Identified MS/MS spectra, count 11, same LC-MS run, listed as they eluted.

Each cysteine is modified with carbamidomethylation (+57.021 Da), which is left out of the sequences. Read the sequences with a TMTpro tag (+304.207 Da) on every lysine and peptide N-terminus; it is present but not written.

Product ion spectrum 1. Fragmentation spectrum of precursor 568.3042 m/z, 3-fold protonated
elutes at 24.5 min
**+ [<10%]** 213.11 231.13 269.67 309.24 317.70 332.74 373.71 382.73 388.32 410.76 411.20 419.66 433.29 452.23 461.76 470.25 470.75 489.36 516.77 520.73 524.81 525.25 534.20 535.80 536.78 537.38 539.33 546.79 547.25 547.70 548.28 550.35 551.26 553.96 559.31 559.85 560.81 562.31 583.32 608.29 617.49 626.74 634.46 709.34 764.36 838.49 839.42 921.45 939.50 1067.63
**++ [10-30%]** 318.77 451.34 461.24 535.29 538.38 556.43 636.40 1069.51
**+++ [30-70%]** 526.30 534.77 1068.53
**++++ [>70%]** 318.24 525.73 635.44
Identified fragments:
m/z 451.34: y1 +K
m/z 538.38: y2 +S
m/z 635.44: y3 +P
m/z 318.24: y3²⁺
m/z 382.73: y4²⁺ +E
m/z 548.28: y7²⁺ +TET
m/z 838.49: b5
m/z 419.66: b5²⁺
m/z 939.50: b6 +T
m/z 470.25: b6²⁺
m/z 1068.53: b7 +E
m/z 534.77: b7²⁺
m/z 583.32: b8²⁺ +P
m/z 626.74: b9²⁺ +S
m/z 617.49: y3-H2O
m/z 410.76: b5-H2O²⁺
m/z 921.45: b6-H2O
m/z 461.24: b6-H2O²⁺
m/z 525.73: b7-H2O²⁺
m/z 452.23: y1 M+1
m/z 636.40: y3 M+1
m/z 839.42: b5 M+1
m/z 1069.51: b7 M+1
Candidate sequences:
* TSDTETEPSK (near certain)
Modified residues: only the fixed ones
Theoretical neutral mass: 1701.8918 Da
Error: -0.6 ppm
Backbone bonds with an ion: 6 of 9

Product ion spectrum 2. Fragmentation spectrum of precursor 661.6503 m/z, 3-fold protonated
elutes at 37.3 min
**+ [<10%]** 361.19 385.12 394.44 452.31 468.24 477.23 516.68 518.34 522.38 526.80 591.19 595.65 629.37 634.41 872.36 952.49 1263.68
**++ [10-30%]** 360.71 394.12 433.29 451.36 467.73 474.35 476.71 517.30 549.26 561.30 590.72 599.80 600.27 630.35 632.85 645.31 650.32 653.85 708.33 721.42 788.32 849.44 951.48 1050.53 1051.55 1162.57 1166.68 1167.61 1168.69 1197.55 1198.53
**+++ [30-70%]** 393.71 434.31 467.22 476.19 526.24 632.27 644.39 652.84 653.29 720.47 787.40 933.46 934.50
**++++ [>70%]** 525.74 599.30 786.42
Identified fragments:
m/z 433.29: y3 +EER
m/z 561.30: y5 +GA
m/z 786.42: y7 +PQ
m/z 393.71: y7²⁺
m/z 933.46: y8 +F
m/z 467.22: y8²⁺
m/z 708.33: b4
m/z 951.48: b6 +NE
m/z 1050.53: b7 +V
m/z 525.74: b7²⁺
m/z 1197.55: b8 +F
m/z 599.30: b8²⁺
m/z 516.68: y9²⁺ or b7-H2O²⁺
m/z 787.40: y7 M+1
m/z 934.50: y8 M+1
m/z 952.49: b6 M+1
m/z 1051.55: b7 M+1
m/z 1198.53: b8 M+1
Candidate sequences:
* DNSSNEVFPQGAEER (very likely)
Modified residues: only the fixed ones
Theoretical neutral mass: 1981.9302 Da
Error: -0.6 ppm
Backbone bonds with an ion: 6 of 14

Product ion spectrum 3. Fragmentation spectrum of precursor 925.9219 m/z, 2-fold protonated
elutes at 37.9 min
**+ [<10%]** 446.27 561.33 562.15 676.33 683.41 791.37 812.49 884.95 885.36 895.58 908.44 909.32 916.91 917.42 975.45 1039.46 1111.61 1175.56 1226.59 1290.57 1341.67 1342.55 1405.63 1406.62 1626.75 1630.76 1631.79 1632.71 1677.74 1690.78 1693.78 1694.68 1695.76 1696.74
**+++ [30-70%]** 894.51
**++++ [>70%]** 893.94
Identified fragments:
m/z 446.27: y4
m/z 561.33: y5 +D
m/z 676.33: y6 +D
m/z 683.41: b4
m/z 812.49: b5 +E
m/z 1175.56: b8 +M[Oxidation]TD
m/z 1290.57: b9 +D
m/z 1405.63: b10 +D
m/z 916.91: precursor-H2O²⁺
m/z 562.15: y5 M+1
m/z 1406.62: b10 M+1
Candidate sequences:
* GSSFEM[Oxidation]TDDDSAIR (very likely)
Modified residues: oxidation on M6
Theoretical neutral mass: 1849.8325 Da
Error: -1.7 ppm
Backbone bonds with an ion: 5 of 13

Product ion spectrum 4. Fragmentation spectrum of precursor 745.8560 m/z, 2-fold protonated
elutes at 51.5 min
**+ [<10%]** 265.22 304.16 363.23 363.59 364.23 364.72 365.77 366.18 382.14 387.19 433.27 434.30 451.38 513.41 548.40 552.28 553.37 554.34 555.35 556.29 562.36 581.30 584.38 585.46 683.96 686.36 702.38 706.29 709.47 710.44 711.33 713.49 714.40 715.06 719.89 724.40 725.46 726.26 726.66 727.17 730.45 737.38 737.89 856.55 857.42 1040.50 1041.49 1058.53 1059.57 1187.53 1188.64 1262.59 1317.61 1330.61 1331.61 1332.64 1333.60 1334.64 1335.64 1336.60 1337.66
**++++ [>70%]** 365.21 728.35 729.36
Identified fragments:
m/z 304.16: y2 +ER
m/z 433.27: y3 +E
m/z 434.30: b1 +E
m/z 1058.53: b6
m/z 1041.49: b6-NH3
Candidate sequences:
* EQFFSDEER (very likely)
Modified residues: only the fixed ones
Theoretical neutral mass: 1489.7010 Da
Error: -2.4 ppm
Backbone bonds with an ion: 3 of 8

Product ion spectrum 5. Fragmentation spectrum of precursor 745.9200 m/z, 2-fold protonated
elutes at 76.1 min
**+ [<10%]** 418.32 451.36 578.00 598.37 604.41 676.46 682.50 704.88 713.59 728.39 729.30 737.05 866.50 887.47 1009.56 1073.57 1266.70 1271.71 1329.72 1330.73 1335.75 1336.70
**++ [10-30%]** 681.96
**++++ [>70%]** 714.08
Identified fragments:
m/z 451.36: y1 +K
m/z 598.37: y2 +M[Oxidation]
m/z 1073.57: y6
m/z 418.32: b1 +L
m/z 604.41: b2 +W
m/z 737.05: precursor-H2O²⁺
Candidate sequences:
* LWM[Oxidation]AAM[Oxidation]K (very likely)
Modified residues: oxidation on M3 and oxidation on M6
Theoretical neutral mass: 1489.8282 Da
Error: -1.9 ppm
Backbone bonds with an ion: 4 of 6

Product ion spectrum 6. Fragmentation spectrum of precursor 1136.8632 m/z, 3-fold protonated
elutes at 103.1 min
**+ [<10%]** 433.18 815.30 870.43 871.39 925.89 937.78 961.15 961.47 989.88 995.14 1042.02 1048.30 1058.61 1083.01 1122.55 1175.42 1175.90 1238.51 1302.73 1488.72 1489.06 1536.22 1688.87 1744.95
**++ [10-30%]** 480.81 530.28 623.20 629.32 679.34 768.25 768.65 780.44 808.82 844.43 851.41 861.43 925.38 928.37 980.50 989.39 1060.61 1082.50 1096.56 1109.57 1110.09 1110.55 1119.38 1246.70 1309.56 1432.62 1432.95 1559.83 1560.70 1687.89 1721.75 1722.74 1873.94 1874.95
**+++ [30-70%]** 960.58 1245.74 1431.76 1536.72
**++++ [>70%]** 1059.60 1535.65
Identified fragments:
m/z 433.18: y4
m/z 679.34: y6 +FV
m/z 851.41: y8 +GD
m/z 980.50: y9 +E
m/z 1109.57: y10 +E
m/z 1238.51: y11 +E
m/z 1309.56: y12 +A
m/z 1535.65: y14 +PE
m/z 1721.75: y16 +GE
m/z 925.38: y18²⁺ +GA
m/z 961.15: y19²⁺ +A
m/z 989.39: y20²⁺ +G
m/z 1082.50: y22²⁺ +GE
m/z 1175.42: y23²⁺ +W
m/z 960.58: b6
m/z 480.81: b6²⁺
m/z 1059.60: b7 +V
m/z 530.28: b7²⁺
m/z 1245.74: b8 +W
m/z 1302.73: b9 +G
m/z 1431.76: b10 +E
m/z 1559.83: b12 +GA
m/z 780.44: b12²⁺
m/z 1687.89: b14 +GA
m/z 1744.95: b15 +G
m/z 1873.94: b16 +E
m/z 937.78: b16²⁺
m/z 1489.06: b26²⁺
m/z 844.43: b5-NH3 or b14²⁺
m/z 861.43: b5 or y16²⁺
m/z 1060.61: b7 M+1
m/z 1246.70: b8 M+1
m/z 1432.62: b10 M+1
m/z 1560.70: b12 M+1
m/z 1688.87: b14 M+1
m/z 1722.74: y16 M+1
m/z 1874.95: b16 M+1
Candidate sequences:
* AEVQEVVWGEGAGAGEPEAEEEGDFVNSGR (near certain)
Modified residues: only the fixed ones
Theoretical neutral mass: 3407.5714 Da
Error: -1.1 ppm
Backbone bonds with an ion: 17 of 29

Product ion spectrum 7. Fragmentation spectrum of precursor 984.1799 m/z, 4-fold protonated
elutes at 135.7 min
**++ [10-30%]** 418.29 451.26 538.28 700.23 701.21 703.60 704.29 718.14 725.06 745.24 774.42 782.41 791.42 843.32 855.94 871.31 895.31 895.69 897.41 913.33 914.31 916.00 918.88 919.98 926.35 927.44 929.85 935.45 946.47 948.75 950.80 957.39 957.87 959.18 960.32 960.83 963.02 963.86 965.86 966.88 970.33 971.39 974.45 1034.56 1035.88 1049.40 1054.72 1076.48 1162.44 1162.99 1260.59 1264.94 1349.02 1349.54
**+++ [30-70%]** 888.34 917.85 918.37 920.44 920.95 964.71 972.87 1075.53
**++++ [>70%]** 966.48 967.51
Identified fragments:
m/z 782.41: y6
m/z 966.88: y16²⁺
m/z 1162.44: y19²⁺ +NLY
m/z 1349.02: y22²⁺ +EDE
m/z 418.29: b1 +L
m/z 774.42: b5
m/z 946.47: b7 +GD
m/z 1075.53: b8 +E
m/z 1264.94: b20²⁺
m/z 1349.54: b10-H2O
m/z 703.60: b4 or y11²⁺
m/z 1076.48: b8 M+1
Candidate sequences:
* LGLDAGDEYEDENLYEGLNLDDCSM[Oxidation]YEDISR (very likely)
Modified residues: oxidation on M25
Theoretical neutral mass: 3932.7053 Da
Error: -3.8 ppm
Backbone bonds with an ion: 9 of 30

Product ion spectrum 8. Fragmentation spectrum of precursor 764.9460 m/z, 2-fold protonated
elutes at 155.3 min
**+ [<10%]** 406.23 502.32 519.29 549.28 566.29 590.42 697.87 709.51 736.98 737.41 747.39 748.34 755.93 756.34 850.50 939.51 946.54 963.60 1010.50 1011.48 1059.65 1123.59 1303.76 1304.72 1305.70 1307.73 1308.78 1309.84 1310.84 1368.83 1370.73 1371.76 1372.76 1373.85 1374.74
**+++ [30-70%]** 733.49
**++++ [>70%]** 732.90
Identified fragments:
m/z 566.29: y4
m/z 1010.50: y8
m/z 406.23: b1 +T
m/z 737.41: b4 +IAF
m/z 850.50: b5 +L
m/z 963.60: b6 +L
m/z 755.93: precursor-H2O²⁺
m/z 1011.48: y8 M+1
Candidate sequences:
* TIAFLLPM[Oxidation]FR (very likely)
Modified residues: oxidation on M8
Theoretical neutral mass: 1527.8808 Da
Error: -2.2 ppm
Backbone bonds with an ion: 5 of 9

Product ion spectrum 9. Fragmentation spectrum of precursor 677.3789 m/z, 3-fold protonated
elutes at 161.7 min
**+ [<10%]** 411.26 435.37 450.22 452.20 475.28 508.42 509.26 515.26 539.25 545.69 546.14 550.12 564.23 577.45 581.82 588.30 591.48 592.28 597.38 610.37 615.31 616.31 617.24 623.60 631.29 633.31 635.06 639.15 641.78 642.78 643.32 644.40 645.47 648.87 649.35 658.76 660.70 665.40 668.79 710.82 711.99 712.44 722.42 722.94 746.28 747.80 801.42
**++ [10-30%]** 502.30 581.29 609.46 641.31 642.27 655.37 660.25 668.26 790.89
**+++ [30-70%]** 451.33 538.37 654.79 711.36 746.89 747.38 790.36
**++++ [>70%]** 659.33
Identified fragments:
m/z 451.33: y1 +K
m/z 538.37: y2 +S
m/z 609.46: y3 +A
m/z 546.14: b6²⁺
m/z 581.29: b7²⁺ +A
m/z 654.79: b8²⁺ +F
m/z 711.36: b9²⁺ +L
m/z 746.89: b10²⁺ +A
m/z 790.36: b11²⁺ +S
m/z 452.20: y1 M+1
m/z 539.25: y2 M+1
m/z 610.37: y3 M+1
Candidate sequences:
* TYNPFYAFLASK (very likely)
Modified residues: only the fixed ones
Theoretical neutral mass: 2029.1170 Da
Error: -1.0 ppm
Backbone bonds with an ion: 6 of 11

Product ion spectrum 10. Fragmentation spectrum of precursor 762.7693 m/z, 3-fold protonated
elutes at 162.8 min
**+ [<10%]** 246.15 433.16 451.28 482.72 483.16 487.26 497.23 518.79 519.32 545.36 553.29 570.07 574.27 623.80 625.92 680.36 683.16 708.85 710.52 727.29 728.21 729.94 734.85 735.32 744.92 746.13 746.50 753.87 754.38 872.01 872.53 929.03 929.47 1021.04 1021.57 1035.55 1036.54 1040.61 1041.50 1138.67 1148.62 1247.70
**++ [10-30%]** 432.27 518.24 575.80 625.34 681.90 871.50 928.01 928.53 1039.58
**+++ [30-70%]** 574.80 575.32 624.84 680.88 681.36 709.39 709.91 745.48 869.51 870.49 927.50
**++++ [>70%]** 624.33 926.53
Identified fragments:
m/z 246.15: y2 +AR
m/z 432.27: y3 +W
m/z 545.36: y4 +L
m/z 869.51: y7 +PNL
m/z 926.53: y8 +G
m/z 1039.58: y9 +L
m/z 1138.67: y10 +V
m/z 570.07: y10²⁺
m/z 553.29: b2 +M[Oxidation]T
m/z 1035.55: b7
m/z 518.24: b7²⁺
m/z 1148.62: b8 +I
m/z 574.80: b8²⁺
m/z 1247.70: b9 +V
m/z 624.33: b9²⁺
m/z 681.36: b10²⁺ +L
m/z 709.39: b11²⁺ +G
m/z 928.01: b15²⁺
m/z 1021.04: b16²⁺ +W
m/z 433.16: y3 M+1
m/z 870.49: y7 M+1
m/z 927.50: y8 M+1
m/z 1036.54: b7 M+1
m/z 1040.61: y9 M+1
Candidate sequences:
* M[Oxidation]TPSNIAIVLGPNLLWAR (near certain)
Modified residues: oxidation on M1
Theoretical neutral mass: 2285.2890 Da
Error: -1.3 ppm
Backbone bonds with an ion: 9 of 17

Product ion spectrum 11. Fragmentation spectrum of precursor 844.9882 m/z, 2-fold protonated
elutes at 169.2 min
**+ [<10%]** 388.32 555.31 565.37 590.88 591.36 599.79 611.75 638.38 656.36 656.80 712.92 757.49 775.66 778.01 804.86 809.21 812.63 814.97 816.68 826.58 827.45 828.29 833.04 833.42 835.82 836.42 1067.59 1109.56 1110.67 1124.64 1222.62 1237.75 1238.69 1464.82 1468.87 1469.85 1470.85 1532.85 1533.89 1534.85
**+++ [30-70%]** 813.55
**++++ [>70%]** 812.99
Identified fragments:
m/z 1124.64: y10
m/z 1237.75: y11 +L
m/z 1238.69: y11 M+1
Candidate sequences:
* M[Oxidation]LGYFSLVGLLR (very likely)
Modified residues: oxidation on M1
Theoretical neutral mass: 1687.9656 Da
Error: -2.2 ppm
Backbone bonds with an ion: 2 of 11

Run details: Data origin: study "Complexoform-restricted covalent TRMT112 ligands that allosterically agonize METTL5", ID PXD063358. Sample from Homo sapiens. Experimental condition: strain: Ramos; material: cells; extract: streptavidin enrichment of probe-labelled proteins (protein-directed ABPP); method: TMT multiplex, MS3, Orbitrap; multiplexed conditions: DMSO or competitors FWG-1A, FWG-1B, FWG-2A, FWG-2B (50 µM, 3 h) followed by alkyne probes FWG-3A, FWG-3B, FWG-4A, FWG-4B (10 µM, 1 h); fraction: 03. Digest: trypsin. Acquired with CID fragmentation. MS2 resolution: low (0.5 m/z tolerance).